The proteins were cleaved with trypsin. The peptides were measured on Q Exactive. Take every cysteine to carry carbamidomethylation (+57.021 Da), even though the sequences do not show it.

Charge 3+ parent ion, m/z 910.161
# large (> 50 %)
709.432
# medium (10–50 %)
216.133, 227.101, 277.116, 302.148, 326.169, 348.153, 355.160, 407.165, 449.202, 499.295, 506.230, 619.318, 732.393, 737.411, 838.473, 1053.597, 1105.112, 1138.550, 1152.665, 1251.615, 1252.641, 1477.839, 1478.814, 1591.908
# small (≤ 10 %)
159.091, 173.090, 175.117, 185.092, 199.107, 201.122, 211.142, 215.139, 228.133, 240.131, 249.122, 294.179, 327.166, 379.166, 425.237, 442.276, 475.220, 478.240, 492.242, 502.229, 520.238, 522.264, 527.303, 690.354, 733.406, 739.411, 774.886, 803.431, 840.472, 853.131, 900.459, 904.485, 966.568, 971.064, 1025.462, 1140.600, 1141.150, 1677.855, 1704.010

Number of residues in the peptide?
It has 26 residues.

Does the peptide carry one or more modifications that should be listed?
The answer is no.

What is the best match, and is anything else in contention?
1. ATFEAPGDHVILPEVVSKEPLGPAVR (prob. 99%)

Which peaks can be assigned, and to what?
709.43 [y7], 838.47 [y8], 1477.84 [y14], 1053.60 [y10], 1105.11 [y21^2], 1251.62 [b12], 302.15 [b3-H2O], 449.20 [b4], 619.32 [internal-PGDHVI], 216.13 [internal-SK], 277.12 [internal-FE], 506.23 [internal-PGDHV], 1152.67 [y11], 227.10 [internal-PE], 326.17 [internal-PEV], 499.30 [y5], 348.15 [internal-FEA], 407.17 [internal-PGDH], 1138.55 [b11], 355.16 [internal-EAPG], 175.12 [y1], 739.41 [y14^2], 1704.01 [y16], 966.57 [y9], 502.23 [b5-H2O], 442.28 [y4], 1025.46 [b10], 904.49 [p-NH3^3], 425.24 [internal-PEVV], 249.12 [internal-TF], 199.11 [internal-PE-CO], 527.30 [y10^2], 520.24 [b5], 492.24 [a5], 211.14 [internal-LP], 173.09 [b2]